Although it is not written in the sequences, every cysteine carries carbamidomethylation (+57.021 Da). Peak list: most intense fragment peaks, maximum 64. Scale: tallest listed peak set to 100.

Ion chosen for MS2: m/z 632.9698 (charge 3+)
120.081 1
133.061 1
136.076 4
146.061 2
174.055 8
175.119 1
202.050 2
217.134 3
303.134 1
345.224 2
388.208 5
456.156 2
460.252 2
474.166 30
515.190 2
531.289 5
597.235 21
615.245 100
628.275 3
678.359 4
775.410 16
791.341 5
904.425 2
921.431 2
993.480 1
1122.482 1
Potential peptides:
* TM(ox)HELYLW(diox)PFADAVR [85%]
Calculated monoisotopic mass: 1895.8876 Da; Mass error: -0.0 ppm; Cleavages seen: 10 of 14; Organism: Aspergillus oryzae; Precursor neutral mass: 1895.888 Da; Residues the ladder does not order: T1-E4, A13-V14
Labelled peaks: 775.410 -> y7+, 791.341 -> b6+, 531.289 -> y5+, 388.208 -> y7++, 678.359 -> y6+, 136.076 -> imm Y, 628.275 -> b5+, 515.190 -> b4+, 345.224 -> y3+, 904.425 -> b7+, 460.252 -> y4+, 175.119 -> y1+, 120.081 -> imm F, 993.480 -> y8+

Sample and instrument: Organisms in this study: Lathyrus oleraceus and Aspergillus oryzae RIB40. Recorded for this sample: material: aqueous extract of colonized pea; time: 7 days; medium: whole yellow pea (solid-state fermentation). Digestion enzyme: trypsin. The mass spectrometer used for acquisition was Orbitrap Exploris 480.